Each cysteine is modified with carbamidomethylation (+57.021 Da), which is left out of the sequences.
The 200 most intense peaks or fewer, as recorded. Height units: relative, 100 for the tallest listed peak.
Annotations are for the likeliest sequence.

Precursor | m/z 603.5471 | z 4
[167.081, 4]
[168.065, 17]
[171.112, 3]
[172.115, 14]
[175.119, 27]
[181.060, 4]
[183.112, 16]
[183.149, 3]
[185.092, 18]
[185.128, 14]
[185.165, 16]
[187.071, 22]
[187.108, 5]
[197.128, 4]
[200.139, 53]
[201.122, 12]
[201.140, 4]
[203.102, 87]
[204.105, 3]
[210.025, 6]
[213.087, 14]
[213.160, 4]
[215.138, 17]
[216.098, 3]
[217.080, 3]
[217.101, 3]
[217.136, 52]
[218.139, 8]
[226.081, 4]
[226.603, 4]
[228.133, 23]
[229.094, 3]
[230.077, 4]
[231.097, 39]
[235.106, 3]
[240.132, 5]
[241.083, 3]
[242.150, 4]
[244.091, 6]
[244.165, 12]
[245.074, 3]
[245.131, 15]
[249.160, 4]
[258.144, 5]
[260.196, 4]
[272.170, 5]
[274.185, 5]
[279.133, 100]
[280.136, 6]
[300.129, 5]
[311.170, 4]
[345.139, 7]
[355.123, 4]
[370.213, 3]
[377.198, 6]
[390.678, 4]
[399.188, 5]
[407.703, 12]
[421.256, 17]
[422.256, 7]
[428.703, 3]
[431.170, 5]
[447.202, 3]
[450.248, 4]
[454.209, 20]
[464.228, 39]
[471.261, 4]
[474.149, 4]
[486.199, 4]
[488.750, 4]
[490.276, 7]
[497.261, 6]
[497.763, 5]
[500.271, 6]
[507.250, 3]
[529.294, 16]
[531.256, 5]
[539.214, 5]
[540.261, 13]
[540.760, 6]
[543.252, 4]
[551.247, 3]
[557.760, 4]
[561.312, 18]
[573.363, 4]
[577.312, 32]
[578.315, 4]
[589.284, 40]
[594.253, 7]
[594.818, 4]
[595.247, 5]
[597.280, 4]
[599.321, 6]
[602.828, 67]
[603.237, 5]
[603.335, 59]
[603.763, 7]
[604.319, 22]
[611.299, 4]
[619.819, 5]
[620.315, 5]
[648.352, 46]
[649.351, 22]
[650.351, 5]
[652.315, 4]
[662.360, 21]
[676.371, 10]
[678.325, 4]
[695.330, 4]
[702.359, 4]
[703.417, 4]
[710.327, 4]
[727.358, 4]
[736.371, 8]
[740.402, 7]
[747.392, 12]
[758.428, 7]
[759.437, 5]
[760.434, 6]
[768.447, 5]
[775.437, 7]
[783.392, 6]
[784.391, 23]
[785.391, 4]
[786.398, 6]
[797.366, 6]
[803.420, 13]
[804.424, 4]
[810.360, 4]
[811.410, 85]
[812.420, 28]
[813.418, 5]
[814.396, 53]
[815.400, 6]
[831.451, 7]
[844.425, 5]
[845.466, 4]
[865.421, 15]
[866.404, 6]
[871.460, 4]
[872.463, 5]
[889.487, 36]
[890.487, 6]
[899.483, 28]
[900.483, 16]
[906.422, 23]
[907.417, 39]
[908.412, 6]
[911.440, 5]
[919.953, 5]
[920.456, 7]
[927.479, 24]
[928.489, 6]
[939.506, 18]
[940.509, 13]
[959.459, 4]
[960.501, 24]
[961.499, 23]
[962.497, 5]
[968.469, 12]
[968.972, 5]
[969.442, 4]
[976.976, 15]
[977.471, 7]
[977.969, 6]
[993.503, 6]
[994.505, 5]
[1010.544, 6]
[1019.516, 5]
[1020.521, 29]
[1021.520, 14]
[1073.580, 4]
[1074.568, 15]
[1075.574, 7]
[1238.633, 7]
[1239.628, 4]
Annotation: y1 +R at 175.12, y3 +MA at 377.20, y4 +S at 464.23, y5 +I at 577.31, y6 +A at 648.35, y7 +Y at 811.41, y8 +K at 939.51, y9 +A at 1010.54, y11 +NN at 1238.63, y11 2+ at 619.82, y13 2+ +KL at 740.40, y16 2+ +DDE at 919.95, y17 2+ +N at 976.98, y19 3+ +NL at 727.36, b2 +TE at 231.10, b3 +N at 345.14, y4-NH3 at 447.20, y9-NH3 at 993.50, y9-NH3 2+ at 497.26, y11-NH3 2+ at 611.30, y16-NH3 2+ at 911.44, y17-NH3 2+ at 968.47, b2-H2O at 213.09, a2 at 203.10, internal NNA at 300.13, internal NDDE at 474.15, a2 13C at 204.11, y9-NH3 2+ 13C at 497.76, y5 13C at 578.32, y6 13C at 649.35, y6 13C2 at 650.35, y7 13C at 812.42, y7 13C2 at 813.42, y16 2+ 13C at 920.46, y8 13C at 940.51, y17-NH3 2+ 13C at 968.97, y17 2+ 13C at 977.47, y17 2+ 13C2 at 977.97, y9-NH3 13C at 994.51, y11 13C at 1239.63
Assignment: TENLNDDEKLNNAKYAISMAR selected as M+1
How sure: 0.90
From protein: Plastin-2 (LCP1, P13796) | Protein positions: 571-591 | Neutral mass: 2410.159 Da (M+1 peak) | Order taken from the database: T1-E2, D6-E8, K9-L10, M19-A20

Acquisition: The sample under study is from Homo sapiens. Conditions of this sample: clinical group: rheumatoid arthritis; material: CD4+ T cells; method: LC-MS/MS Q Exactive. The digestion used trypsin. Fragment ions were generated by HCD.